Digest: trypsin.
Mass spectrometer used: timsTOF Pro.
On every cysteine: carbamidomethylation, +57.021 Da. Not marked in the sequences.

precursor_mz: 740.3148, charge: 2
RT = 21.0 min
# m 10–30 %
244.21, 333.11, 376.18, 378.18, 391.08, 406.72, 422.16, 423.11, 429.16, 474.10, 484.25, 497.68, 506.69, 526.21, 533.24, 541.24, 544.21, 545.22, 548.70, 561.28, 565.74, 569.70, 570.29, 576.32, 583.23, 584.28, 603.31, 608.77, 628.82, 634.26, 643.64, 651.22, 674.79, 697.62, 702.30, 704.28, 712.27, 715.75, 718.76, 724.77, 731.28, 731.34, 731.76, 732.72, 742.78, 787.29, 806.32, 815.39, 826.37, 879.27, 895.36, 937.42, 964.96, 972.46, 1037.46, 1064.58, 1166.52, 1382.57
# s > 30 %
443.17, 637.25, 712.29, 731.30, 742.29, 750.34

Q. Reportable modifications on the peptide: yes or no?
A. None.

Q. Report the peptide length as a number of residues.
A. Its length is 12 residues.

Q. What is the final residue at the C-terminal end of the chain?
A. Lysine, K.

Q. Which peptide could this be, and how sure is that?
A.
- PSEETWITCDNK [0.99]

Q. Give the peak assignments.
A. y5 (637.25), p-H2O 2+ (731.30), b4 (443.17), y6 (750.34), b6-H2O (712.29), b5 (544.21), b5-H2O (526.21), y11 (1382.57), y8 (1037.46), y3 (376.18), y9 (1166.52)